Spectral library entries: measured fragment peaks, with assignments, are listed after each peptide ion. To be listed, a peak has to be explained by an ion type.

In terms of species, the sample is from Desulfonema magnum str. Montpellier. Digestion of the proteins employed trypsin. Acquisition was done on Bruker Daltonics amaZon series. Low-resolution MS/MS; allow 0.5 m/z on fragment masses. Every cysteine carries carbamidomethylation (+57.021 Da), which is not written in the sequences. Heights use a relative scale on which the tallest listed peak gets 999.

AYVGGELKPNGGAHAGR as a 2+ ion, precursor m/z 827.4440
232.21  149 "y2"
440.26  190 "y4"
559.27  323 "b6-H2O"
568.33  130 "y6"
577.34  317 "b6"
672.27  340 "b7-H2O"
690.36  999 "b7"
710.22  820 "y15^2"
801.41  141 "b8-NH3"
836.42  224 "y9"
964.67  435 "y10"
1077.70  486 "y11"
1078.73  336 "y11 13C"
1351.78  199 "b14"
Assignment confidence: high

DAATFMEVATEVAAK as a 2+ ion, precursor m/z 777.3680
388.40  667 "y4"
488.25  421 "b5-H2O"
618.48  835 "y6"
649.21  244 "y12^2"
684.41  219 "y13^2"
689.48  459 "y7"
768.26  999 "precursor-H2O^2"
936.52  488 "b9"
1148.61  304 "b11-H2O"
1149.64  253 "b11-H2O 13C"
1407.78  685 "b14"
Assignment confidence: high